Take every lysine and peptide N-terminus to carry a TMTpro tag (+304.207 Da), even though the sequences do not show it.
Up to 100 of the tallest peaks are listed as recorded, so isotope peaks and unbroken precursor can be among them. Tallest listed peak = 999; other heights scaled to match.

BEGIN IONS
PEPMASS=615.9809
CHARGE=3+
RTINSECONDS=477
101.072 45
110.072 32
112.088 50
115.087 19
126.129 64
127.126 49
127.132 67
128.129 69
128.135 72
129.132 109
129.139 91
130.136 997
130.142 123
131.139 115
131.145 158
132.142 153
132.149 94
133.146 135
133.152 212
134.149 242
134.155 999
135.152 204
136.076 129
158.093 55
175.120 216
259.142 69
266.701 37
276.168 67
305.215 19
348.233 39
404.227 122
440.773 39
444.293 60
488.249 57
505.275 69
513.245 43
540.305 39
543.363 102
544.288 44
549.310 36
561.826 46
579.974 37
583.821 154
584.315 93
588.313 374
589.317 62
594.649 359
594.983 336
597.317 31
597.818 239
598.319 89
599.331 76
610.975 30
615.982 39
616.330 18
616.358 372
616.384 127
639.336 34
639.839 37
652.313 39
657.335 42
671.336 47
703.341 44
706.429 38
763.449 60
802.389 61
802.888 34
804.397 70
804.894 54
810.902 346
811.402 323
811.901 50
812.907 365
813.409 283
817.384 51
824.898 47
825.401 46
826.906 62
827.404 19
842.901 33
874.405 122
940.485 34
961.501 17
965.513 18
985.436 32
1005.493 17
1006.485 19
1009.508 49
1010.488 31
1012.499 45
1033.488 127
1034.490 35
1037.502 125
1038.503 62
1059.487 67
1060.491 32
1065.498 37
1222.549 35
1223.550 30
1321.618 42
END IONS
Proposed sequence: RVYGQGGGDM(+15.99)TQTR, probability 0.99
Modified residues: oxidation on M10
Elemental formula: C69[13C]7H125N23[15N]2O26S
Share of listed intensity explained: 65%
Cleavages seen: 6 of 13
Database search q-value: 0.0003
Order taken from the database: R1-G8
Annotation:
134.155: reporter
130.136: reporter
588.313: y(5)-64
594.649: prec-64^3+
594.983: prec-64^3+ isotope
134.149: reporter
597.818: b(9)^2+
175.120: y(1)
133.152: reporter
135.152: reporter
131.145: reporter
132.142: reporter
133.146: reporter
136.076: imm Y
130.142: reporter
874.405: y(9)-64
404.227: y(3)
131.139: reporter
129.132: reporter
543.363: b(2)-17
132.149: reporter
129.139: reporter
598.319: b(9)^2+ isotope
128.135: reporter
259.142: y(2)-17
505.275: y(4)
128.129: reporter
1059.487: y(11)-64
276.168: y(2)
127.132: reporter
126.129: reporter
589.317: y(5)-64 isotope
763.449: b(4)-17
488.249: y(4)-17
158.093: y(1)-17
817.384: y(8)-64
112.088: imm R-17
127.126: reporter
671.336: b(10)^2+
101.072: imm Q
703.341: y(6)-64
1321.618: y(13)-64
615.982: prec^3+
652.313: y(5)
540.305: b(8)^2+
706.429: b(3)-17
1222.549: y(12)-64
1060.491: y(11)-64 isotope
1223.550: y(12)-64 isotope
305.215: cleaved tag

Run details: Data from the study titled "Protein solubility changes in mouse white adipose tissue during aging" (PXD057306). The sample is from Mus musculus. Conditions of this sample: run type: fraction series; material: white adipose tissue; fraction: basic pH reverse phase fraction 19. The digest was prepared with trypsin. Acquired on Q Exactive HF with HCD.